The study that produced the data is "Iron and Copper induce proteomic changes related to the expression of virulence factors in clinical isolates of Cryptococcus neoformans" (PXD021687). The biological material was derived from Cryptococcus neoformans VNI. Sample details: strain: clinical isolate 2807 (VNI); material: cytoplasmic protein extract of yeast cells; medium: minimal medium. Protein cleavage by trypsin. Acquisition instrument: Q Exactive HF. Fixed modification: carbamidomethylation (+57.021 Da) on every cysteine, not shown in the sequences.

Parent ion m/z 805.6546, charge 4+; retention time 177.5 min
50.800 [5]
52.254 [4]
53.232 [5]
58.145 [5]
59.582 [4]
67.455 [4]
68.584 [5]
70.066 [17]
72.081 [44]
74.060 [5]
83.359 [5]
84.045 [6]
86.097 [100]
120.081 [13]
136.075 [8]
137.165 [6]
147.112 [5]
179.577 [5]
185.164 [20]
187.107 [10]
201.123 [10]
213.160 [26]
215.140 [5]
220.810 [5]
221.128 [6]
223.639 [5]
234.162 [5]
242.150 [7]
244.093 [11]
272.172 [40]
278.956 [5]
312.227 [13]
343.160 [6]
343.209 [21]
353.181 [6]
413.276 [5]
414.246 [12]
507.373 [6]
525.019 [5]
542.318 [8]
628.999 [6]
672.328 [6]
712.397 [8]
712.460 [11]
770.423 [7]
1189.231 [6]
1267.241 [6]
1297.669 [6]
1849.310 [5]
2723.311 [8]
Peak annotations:
m/z 272.172: y2 +PR
m/z 343.209: y3 +A
m/z 414.246: y4 +A
m/z 672.328: y6 +EE
m/z 213.160: b2 +VI
m/z 312.227: b3 +V
m/z 413.276: b4 +T
m/z 542.318: b5 +E
m/z 770.423: b7 +ID
m/z 185.164: a2
m/z 201.123: int. VT
m/z 242.150: int. LQ
m/z 70.066: imm P
m/z 72.081: imm V
m/z 74.060: imm T
m/z 84.045: imm E-H2O
m/z 86.097: imm L/I
m/z 136.075: imm Y
ID: VIVTEIDPINALQAAMAGYEVTTM[Oxidation]EEAAPR (0.60) or VIVTEIDPINALQAAM[Oxidation]AGYEVTTMEEAAPR (0.30)
Protein match: Adenosylhomocysteinase (CNAG_00886, J9VRJ9); Protein's organism: Cryptococcus neoformans; Measured neutral mass: 3218.589 Da